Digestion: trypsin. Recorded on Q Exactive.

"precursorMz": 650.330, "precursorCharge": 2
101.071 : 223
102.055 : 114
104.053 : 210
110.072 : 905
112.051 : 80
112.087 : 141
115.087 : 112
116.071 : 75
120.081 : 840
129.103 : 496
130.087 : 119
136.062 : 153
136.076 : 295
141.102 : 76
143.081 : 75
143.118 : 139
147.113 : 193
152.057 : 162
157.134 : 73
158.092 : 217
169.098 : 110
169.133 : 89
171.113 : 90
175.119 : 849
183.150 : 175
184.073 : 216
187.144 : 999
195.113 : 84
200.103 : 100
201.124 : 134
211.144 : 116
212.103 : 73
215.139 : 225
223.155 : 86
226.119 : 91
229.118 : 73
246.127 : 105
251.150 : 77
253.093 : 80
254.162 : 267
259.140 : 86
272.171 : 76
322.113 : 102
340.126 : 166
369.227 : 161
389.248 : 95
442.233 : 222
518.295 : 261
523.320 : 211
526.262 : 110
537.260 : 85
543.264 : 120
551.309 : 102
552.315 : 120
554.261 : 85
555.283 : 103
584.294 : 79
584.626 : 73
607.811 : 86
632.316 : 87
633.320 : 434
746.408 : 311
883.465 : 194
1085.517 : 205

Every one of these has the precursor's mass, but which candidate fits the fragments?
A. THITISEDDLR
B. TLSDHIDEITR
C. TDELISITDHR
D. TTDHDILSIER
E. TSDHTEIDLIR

Answer: B, TLSDHIDEITR.

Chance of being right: 99%
Peak identities: [(102.055, "Imm-E"), (110.072, "Imm-H"), (112.087, "Imm-R-NH3"), (158.092, "y_1-NH3"), (175.119, "y_1"), (187.144, "a_2"), (201.124, "int. LS"), (215.139, "b_2"), (223.155, "int. HI-CO"), (229.118, "int. ID"), (251.150, "int. HI"), (253.093, "int. DH"), (259.140, "y_2-NH3"), (322.113, "int. SDH-H2O"), (340.126, "int. SDH"), (389.248, "y_3"), (442.233, "y_7²⁺"), (518.295, "y_4"), (526.262, "a_5"), (543.264, "y_9²⁺"), (554.261, "b_5"), (633.320, "y_5"), (746.408, "y_6"), (883.465, "y_7"), (1085.517, "y_9")]